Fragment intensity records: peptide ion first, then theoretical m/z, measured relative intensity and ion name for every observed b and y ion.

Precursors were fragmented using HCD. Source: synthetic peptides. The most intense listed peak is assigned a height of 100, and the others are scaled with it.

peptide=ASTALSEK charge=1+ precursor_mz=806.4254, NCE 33
147.113	23	y1+
159.076	3	b2+
260.124	20	b3+
276.155	19	y2+
331.161	55	b4+
363.187	100	y3+
444.245	14	b5+
476.271	44	y4+
531.277	6	b6+
547.309	22	y5+
648.356	16	y6+
660.320	3	b7+
735.388	7	y7+

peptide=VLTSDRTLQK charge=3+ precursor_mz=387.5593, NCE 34
147.113	100	y1+
213.160	25	b2+
275.171	12	y2+
323.206	12	y5++
424.235	21	y7++
474.759	67	y8++
531.301	22	y9++
645.404	17	y5+
760.431	26	y6+
847.463	76	y7+
948.511	47	y8+

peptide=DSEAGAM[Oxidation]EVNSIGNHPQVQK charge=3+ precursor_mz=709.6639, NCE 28
147.113	3	y1+
203.066	19	b2+
275.171	5	y2+
332.109	31	b3+
374.240	4	y3+
403.146	15	b4+
454.241	4	y8++
460.167	6	b5+
510.783	2	y9++
531.205	4	b6+
554.299	6	y10++
599.351	16	y5+
611.320	18	y11++
660.855	16	y12++
678.240	2	b7+
725.376	24	y13++
736.410	4	y6+
798.894	40	y14++
834.412	24	y15++
850.453	3	y7+
862.923	100	y16++
898.441	59	y17++
907.474	18	y8+
962.963	8	y18++
1020.559	4	y9+
1107.591	4	y10+
1221.633	10	y11+

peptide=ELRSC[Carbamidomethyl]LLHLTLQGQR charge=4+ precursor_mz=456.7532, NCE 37
175.119	38	y1+
303.178	9	y2+
360.199	100	y3+
380.195	1	b6++
488.258	37	y4+
505.266	39	b8++
561.808	10	b9++
601.342	4	y5+
612.332	7	b10++
646.298	4	b5+
668.874	2	b11++
702.389	8	y6+
713.385	6	y12++
759.382	11	b6+
815.473	5	y7+
872.466	50	b7+
1009.525	6	b8+

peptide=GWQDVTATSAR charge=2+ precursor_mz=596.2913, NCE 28
175.119	4	y1+
244.108	49	b2+
246.156	3	y2+
303.664	2	y6++
333.188	10	y3+
372.167	11	b3+
434.236	23	y4+
474.741	12	y9++
487.194	15	b4+
505.273	31	y5+
567.781	2	y10++
586.262	9	b5+
606.321	100	y6+
705.389	32	y7+
820.416	82	y8+
948.474	51	y9+

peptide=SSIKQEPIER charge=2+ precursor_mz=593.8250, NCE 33
175.071	8	b2+
175.119	20	y1+
288.155	2	b3+
304.162	5	y2+
386.203	5	y6++
416.250	4	b4+
417.246	2	y3+
442.248	3	b8++
450.251	49	y7++
506.793	20	y8++
514.298	52	y4+
544.309	12	b5+
550.309	7	y9++
643.341	41	y5+
673.352	11	b6+
771.400	100	y6+
899.495	48	y7+
1012.579	8	y8+

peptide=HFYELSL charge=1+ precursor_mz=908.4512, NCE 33
219.134	4	y2+
285.135	100	b2+
332.218	3	y3+
448.198	29	b3+
577.241	53	b4+
690.325	24	b5+
777.357	9	b6+